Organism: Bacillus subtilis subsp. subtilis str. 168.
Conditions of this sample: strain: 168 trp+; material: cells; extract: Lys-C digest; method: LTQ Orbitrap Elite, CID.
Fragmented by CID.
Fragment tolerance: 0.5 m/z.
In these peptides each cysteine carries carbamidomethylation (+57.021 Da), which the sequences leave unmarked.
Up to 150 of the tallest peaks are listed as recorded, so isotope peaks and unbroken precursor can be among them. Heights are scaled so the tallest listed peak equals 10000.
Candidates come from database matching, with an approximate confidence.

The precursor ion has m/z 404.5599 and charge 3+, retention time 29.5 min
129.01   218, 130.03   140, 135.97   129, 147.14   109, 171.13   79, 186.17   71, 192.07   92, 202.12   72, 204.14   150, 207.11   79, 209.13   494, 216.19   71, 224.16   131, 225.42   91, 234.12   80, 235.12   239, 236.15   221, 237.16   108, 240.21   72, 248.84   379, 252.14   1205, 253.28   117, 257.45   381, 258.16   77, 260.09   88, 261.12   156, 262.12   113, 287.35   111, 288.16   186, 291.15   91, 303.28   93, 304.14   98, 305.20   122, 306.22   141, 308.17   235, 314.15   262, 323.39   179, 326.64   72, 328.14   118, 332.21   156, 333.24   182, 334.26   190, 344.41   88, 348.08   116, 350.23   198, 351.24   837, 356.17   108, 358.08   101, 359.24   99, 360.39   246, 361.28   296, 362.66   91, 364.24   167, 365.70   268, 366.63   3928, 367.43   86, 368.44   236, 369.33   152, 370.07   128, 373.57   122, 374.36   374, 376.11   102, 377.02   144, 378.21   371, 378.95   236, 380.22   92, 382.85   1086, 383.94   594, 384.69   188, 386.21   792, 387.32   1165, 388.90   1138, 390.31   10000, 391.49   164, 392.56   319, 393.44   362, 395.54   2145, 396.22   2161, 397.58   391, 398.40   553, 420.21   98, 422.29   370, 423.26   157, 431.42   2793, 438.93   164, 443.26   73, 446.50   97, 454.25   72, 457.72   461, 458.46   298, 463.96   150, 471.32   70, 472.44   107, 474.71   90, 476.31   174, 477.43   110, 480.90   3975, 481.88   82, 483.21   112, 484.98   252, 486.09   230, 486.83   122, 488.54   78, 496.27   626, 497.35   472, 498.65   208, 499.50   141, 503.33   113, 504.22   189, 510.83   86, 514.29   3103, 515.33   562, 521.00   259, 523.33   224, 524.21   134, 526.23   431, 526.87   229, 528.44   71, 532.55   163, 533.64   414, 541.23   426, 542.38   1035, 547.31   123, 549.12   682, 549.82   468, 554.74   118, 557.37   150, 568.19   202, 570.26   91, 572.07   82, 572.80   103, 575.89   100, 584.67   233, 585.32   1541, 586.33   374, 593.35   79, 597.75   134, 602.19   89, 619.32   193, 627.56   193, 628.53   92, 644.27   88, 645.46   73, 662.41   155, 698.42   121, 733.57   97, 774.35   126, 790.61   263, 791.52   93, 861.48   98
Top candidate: (carb)-AHVAYIPRGGK
Assignment confidence: probable
PTMs: carbamylation on the N-terminus | Elemental formula: C54H86N18O14 | Monoisotopic mass: 1210.6571 Da | Error: +0.6 ppm | Cleavages seen: 6 of 10 | Neutral mass: 1210.658 Da | Order not shown by the fragments: P7-K11
Interpreted peaks:
  514.29 y5
  790.61 y7
  396.22 y7^2+
  431.42 y8^2+
  480.90 y9^2+
  366.63 y10^3+
  252.14 b2
  351.24 b3
  422.29 b4
  585.32 b5
  515.33 y5 13C
  586.33 b5 13C
  791.52 y7 13C